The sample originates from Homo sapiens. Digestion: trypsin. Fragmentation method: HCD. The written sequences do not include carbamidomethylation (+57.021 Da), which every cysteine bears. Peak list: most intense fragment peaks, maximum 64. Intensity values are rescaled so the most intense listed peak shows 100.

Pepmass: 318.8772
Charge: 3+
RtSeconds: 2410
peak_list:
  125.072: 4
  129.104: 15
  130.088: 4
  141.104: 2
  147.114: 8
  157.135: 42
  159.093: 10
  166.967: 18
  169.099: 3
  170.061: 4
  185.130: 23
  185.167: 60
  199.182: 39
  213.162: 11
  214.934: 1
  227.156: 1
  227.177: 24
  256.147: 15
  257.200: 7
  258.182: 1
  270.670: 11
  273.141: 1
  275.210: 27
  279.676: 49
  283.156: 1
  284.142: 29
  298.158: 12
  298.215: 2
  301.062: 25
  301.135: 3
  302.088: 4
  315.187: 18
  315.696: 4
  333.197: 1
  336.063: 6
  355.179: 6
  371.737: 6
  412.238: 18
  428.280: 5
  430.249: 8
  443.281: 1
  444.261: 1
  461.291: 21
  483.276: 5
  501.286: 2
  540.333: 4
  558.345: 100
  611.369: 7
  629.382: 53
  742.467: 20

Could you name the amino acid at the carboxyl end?
Lysine [K].

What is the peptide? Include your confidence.
VILAPWKK
Match probability: 99%

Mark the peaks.
147.114 is y(1), 275.210 is y(2), 461.291 is y(3), 558.345 is y(4), 279.676 is y(4)^2, 629.382 is y(5), 742.467 is y(6), 371.737 is y(6)^2, 428.280 is y(7)^2, 213.162 is b(2), 129.104 is y(1)-H2O, 130.088 is y(1)-NH3, 257.200 is y(2)-H2O, 258.182 is y(2)-NH3, 443.281 is y(3)-H2O, 444.261 is y(3)-NH3, 540.333 is y(4)-H2O, 185.167 is a(2), 141.104 is int(AP-CO), 157.135 is int(LA-CO), 169.099 is int(AP), 185.130 is int(LA), 199.182 is int(IL-CO), 227.177 is int(IL), 256.147 is int(PW-CO), 284.142 is int(PW), 298.215 is int(ILA), 355.179 is int(APW), 412.238 is int(PWK), 483.276 is int(APWK), 159.093 is immonium W

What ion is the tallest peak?
You are looking at y(4) at m/z 558.345, which corresponds to the last 4 residues (PWKK), charge 1+.

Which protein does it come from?
Platelet endothelial cell adhesion molecule (PECAM1, P16284), residues 594 to 601.

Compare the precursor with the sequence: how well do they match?
The calculated m/z is 318.8760, so the error is +3.7 ppm.